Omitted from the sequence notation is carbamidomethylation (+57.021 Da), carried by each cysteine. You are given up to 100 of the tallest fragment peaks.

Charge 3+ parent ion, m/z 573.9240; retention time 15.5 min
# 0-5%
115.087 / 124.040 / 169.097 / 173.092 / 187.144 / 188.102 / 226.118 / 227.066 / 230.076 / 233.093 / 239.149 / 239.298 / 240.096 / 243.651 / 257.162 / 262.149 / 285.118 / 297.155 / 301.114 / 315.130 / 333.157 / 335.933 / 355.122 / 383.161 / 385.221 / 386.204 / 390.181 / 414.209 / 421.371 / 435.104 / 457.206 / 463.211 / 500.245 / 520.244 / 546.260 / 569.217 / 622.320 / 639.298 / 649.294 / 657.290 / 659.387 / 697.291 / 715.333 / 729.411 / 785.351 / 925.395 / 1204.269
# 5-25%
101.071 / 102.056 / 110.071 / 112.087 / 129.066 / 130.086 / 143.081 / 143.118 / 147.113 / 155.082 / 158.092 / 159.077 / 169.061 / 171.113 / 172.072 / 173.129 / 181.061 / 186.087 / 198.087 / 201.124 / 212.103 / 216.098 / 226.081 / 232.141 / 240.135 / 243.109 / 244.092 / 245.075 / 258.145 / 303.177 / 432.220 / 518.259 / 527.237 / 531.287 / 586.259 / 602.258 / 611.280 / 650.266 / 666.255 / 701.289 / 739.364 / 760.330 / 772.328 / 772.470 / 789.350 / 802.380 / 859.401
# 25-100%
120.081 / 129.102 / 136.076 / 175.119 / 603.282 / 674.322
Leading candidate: FGQGVDN(deam)AAGQAGNEAGR, 65%; FGQGVDNAAGQAGNEAGR via the M+1 peak, 20%; QDAQDRLDEMDQQK, 10%
Source protein: Suprabasin (SBSN, Q6UWP8)
Residues: 152-169
Precursor neutral mass: 1718.750 Da
Identified fragments (best match): 603.282 y6 | 674.322 y7 | 120.081 immonium F | 175.119 y1 | 303.177 y3 | 859.401 y9 | 101.071 immonium Q | 586.259 b6-H2O | 158.092 y1-NH3 | 102.056 immonium E | 701.289 b7-H2O | 232.141 y2 | 802.380 y8 | 243.109 GQG internal | 432.220 y4 | 772.328 b8-H2O | 112.087 immonium R-NH3 | 546.260 y5 | 785.351 y8-NH3 | 315.130 NEA internal | 463.211 y15 3+ | 301.114 GNE internal | 414.209 y4-H2O | 457.206 y10-NH3 2+ | 390.181 b4 | 657.290 y7-NH3 | 333.157 b3

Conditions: Source species: Homo sapiens. Experimental condition: strain: HUVEC (primary human umbilical vein endothelial cells); material: endothelial cells; treatment: interleukin 1-beta; extract: cytoplasmic fraction; method: Q Exactive, data-dependent acquisition, label-free. enzyme=trypsin. Fragmented by HCD.